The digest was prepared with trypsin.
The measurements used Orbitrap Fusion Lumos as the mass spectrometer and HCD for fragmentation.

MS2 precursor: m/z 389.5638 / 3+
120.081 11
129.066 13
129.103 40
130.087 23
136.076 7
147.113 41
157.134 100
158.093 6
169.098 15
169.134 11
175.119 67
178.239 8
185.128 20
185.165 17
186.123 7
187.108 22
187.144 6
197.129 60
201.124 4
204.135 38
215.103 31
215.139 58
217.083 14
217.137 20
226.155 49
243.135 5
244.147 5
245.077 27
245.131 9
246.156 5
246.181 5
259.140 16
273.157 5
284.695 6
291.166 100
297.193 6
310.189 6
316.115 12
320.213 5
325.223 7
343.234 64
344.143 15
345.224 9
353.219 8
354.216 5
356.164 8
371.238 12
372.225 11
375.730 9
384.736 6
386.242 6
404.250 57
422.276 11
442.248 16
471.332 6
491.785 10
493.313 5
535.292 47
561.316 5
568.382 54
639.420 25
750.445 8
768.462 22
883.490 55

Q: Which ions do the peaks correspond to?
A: 147.113 -> y1 +K; 246.181 -> y2 +V; 343.234 -> y3 +P; 471.332 -> y4 +K; 568.382 -> y5 +P; 284.695 -> y5^2; 639.420 -> y6 +A; 320.213 -> y6^2; 768.462 -> y7 +E; 384.736 -> y7^2; 883.490 -> y8 +D; 442.248 -> y8^2; 491.785 -> y9^2 +V; 185.128 -> b2 +AL; 129.103 -> y1-H2O; 130.087 -> y1-NH3; 325.223 -> y3-H2O; 750.445 -> y7-H2O; 375.730 -> y7-H2O^2; 157.134 -> a2; 297.193 -> APK internal; 316.115 -> DEA internal; 344.143 -> VDE internal; 422.276 -> PKPV internal

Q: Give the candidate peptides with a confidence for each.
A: ALVDEAPKPVK
Estimated confidence: high, 99%

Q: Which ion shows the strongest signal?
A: The peak at m/z 157.134 is assigned to a2, which represents the first 2 residues (AL), charge 1+, minus CO.

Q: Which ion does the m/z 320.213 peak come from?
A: Peak m/z 320.213 -> y6^2: the last 6 residues (APKPVK), charge 2+.